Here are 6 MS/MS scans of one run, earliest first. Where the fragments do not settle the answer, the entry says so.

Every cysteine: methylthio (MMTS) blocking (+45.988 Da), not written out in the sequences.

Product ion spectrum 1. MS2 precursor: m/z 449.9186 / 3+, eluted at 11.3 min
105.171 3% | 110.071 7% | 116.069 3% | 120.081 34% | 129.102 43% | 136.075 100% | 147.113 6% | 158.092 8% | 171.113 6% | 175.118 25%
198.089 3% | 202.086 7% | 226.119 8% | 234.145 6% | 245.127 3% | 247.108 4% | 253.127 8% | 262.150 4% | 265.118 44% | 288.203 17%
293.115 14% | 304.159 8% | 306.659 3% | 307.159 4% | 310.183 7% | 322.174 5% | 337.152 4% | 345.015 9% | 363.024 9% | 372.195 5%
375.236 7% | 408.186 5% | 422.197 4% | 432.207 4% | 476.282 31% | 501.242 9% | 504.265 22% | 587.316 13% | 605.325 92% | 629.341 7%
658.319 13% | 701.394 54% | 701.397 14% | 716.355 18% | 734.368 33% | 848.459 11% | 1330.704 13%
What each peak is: 175.118: y1 | 262.150: y2 | 375.236: y3 | 476.282: y4 | 701.394: y6 | 848.459: y7 | 587.316: b10++ | 158.092: y1-NH3 | 245.127: y2-NH3 | 629.341: b5-H2O | 120.081: imm F
Sequences that fit:
- KENKFPQTLSR - fairly confident, 95%
Mods: none | Explained intensity: 26% | Bond coverage: 6 of 10 | Residues whose order the peaks leave open: K1-K4, P6-Q7

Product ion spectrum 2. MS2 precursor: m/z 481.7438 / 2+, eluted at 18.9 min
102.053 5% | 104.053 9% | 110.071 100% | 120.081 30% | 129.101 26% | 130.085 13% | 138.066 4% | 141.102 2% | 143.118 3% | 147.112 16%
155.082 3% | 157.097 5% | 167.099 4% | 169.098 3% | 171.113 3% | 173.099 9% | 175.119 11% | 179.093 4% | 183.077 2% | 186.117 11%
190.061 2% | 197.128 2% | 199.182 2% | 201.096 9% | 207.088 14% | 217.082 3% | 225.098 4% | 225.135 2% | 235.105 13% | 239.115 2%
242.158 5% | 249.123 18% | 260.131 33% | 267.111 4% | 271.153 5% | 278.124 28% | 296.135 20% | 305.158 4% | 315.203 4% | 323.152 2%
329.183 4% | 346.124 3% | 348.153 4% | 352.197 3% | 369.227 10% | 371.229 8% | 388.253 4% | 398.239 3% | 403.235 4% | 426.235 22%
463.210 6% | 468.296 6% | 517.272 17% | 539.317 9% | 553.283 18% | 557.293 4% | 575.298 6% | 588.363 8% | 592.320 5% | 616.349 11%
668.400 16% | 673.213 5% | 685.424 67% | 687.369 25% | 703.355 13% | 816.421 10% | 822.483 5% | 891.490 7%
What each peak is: none made
Sequences that fit: not identified

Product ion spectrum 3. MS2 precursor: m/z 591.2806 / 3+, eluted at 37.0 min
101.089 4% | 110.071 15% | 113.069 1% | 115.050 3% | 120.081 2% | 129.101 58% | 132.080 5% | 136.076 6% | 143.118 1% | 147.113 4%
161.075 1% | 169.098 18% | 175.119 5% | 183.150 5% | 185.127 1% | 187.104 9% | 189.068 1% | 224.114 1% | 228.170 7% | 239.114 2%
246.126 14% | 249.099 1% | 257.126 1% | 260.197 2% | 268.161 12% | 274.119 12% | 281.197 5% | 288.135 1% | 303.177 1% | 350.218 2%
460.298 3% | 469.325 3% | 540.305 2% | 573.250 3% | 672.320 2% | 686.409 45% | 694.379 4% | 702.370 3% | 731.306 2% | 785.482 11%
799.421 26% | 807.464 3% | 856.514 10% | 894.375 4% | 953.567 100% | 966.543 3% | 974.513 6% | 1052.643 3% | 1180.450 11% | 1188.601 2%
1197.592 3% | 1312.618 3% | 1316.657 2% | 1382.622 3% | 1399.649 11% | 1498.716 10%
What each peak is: 175.119: y1 | 303.177: y3 | 702.370: y6 | 799.421: y7 | 1197.592: y10 | 1312.618: y11 | 1399.649: y12 | 1498.716: y13 | 274.119: b2 | 1382.622: y12-NH3 | 246.126: a2 | 110.071: imm H | 120.081: imm F | 136.076: imm Y
Sequences that fit:
- SWVSDFNHPHYVAGR - fairly confident, 95%
Mods: none | Explained intensity: 24% | Bond coverage: 8 of 14 | Residues whose order the peaks leave open: S1-W2, F6-H8, H10-V12, A13-G14

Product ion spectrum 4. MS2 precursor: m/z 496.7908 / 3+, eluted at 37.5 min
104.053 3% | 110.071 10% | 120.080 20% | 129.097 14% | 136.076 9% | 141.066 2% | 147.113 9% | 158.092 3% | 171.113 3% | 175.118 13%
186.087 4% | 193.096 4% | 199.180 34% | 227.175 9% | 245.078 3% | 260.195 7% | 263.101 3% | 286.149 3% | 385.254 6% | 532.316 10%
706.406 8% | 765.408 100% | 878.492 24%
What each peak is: none made
Sequences that fit: unidentified

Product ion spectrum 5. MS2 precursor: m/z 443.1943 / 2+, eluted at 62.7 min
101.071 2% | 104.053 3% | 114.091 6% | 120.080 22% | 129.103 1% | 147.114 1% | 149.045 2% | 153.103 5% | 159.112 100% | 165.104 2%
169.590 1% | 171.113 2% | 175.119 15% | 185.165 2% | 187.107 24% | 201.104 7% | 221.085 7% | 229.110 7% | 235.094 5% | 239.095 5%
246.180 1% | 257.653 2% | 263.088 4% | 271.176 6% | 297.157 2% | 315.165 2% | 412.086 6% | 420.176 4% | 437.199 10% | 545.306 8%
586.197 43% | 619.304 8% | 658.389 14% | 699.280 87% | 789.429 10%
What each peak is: 175.119: y1 | 437.199: y3 | 586.197: y4 | 699.280: y5 | 187.107: b2 | 271.176: y2-NH3 | 420.176: y3-NH3 | 159.112: a2 | 235.094: internal LC-CO | 263.088: internal LC | 412.086: internal LCC
Sequences that fit:
- SVLCCLR - leaning, 65%
- something unlisted - doubtful, 35%

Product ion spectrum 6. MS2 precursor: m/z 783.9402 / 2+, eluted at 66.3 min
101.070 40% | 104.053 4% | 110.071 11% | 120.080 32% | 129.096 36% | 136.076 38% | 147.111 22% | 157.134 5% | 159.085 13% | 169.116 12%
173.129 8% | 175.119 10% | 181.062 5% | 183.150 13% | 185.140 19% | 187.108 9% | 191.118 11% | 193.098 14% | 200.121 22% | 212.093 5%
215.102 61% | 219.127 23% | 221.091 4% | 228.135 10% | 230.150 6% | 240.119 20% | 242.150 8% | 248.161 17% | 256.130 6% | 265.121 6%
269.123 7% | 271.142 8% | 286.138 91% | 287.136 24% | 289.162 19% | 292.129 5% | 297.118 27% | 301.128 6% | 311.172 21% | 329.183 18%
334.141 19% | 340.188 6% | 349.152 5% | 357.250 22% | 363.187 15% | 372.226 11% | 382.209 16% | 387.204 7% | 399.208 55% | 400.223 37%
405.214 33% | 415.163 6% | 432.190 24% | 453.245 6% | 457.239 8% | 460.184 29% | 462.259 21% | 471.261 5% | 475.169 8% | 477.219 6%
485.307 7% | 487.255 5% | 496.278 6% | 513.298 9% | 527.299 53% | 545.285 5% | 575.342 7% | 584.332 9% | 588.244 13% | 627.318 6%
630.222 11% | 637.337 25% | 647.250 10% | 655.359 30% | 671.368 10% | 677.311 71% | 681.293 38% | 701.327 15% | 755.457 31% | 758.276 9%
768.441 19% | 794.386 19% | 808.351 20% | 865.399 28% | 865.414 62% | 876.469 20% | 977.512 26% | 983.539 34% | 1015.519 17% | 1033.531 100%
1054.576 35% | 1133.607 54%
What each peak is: none made
Sequences that fit: no confident match
Seems to contain ions of: VDAFVGTWNIVDTK (2+, m/z 782.91): 215.102: b2 | 248.161: y2 | 286.138: b3 | 363.187: y3 | 462.259: y4 | 575.342: y5 | 1033.531: y9

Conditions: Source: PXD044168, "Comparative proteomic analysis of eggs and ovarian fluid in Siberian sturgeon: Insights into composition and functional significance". The material is from Acipenser baerii. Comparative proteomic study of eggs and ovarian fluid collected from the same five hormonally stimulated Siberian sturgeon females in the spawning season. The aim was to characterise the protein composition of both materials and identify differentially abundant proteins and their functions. enzyme=trypsin. Run on Orbitrap Exploris 480.